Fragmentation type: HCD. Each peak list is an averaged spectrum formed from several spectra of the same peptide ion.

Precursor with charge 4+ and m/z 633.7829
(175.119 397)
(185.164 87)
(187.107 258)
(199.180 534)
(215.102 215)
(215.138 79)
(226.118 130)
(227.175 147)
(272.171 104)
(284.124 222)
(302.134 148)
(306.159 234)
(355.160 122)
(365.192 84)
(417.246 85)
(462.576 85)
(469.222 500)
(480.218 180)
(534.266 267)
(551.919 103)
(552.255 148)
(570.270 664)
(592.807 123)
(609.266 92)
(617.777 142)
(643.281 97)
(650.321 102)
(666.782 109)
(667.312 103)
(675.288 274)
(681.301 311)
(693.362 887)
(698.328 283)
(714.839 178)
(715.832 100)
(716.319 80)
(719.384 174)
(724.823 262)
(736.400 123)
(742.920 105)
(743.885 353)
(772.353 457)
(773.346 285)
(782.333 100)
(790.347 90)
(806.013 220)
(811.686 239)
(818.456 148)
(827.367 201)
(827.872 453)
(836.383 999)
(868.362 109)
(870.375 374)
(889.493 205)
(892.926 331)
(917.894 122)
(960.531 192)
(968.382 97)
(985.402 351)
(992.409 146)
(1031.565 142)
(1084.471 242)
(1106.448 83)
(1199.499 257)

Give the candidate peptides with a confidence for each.
VDGLHYFS[+57.0215]DNKDVDGDQTYMR (almost certain)

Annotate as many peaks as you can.
175.119 is y1, 187.107 is a2, 215.102 is b2, 306.159 is y2, 469.222 is y3, 552.255 is y4-H2O, 570.270 is y4, 667.312 is b11^2, 681.301 is y5-NH3, 698.328 is y5, 724.823 is b12^2, 773.346 is y19^3, 811.686 is y20^3, 870.375 is y7, 917.894 is b16^2, 968.382 is y8-NH3, 985.402 is y8, 1084.471 is y9, 1199.499 is y10

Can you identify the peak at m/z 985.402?
The ion at m/z 985.402 is y8, corresponding to the last 8 residues (DGDQTYMR), charge 1+.